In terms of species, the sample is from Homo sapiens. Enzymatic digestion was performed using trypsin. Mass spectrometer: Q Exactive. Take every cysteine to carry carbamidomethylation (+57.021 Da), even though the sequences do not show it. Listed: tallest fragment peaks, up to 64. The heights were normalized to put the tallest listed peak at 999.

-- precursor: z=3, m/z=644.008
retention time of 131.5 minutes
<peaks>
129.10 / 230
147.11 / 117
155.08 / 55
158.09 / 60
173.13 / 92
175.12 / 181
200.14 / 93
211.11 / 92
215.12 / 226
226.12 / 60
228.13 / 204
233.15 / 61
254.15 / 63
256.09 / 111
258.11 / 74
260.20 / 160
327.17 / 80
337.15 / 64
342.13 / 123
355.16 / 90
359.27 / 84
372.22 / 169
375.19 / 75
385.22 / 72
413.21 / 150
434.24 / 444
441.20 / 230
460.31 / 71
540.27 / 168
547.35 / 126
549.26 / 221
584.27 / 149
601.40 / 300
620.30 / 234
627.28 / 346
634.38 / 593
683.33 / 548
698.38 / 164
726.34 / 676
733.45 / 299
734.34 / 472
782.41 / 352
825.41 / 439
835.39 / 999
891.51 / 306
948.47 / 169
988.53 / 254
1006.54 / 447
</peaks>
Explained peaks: 147.11 -> y1, 260.20 -> y2, 359.27 -> y3, 460.31 -> y4, 547.35 -> y5, 634.38 -> y6, 733.45 -> y7, 891.51 -> y9, 1006.54 -> y10, 627.28 -> b6, 726.34 -> b7, 825.41 -> b8, 413.21 -> b8(2+), 129.10 -> y1-H2O, 988.53 -> y10-H2O, 355.16 -> b7-NH3(2+), 683.33 -> b14-H2O(2+), 342.13 -> internal PDE, 375.19 -> internal TVSS, 441.20 -> internal PDEV, 540.27 -> internal PDEVV
Best hit: (carb)-GGKPDEVVVDGTVSSTVLK
ID confidence: outside chance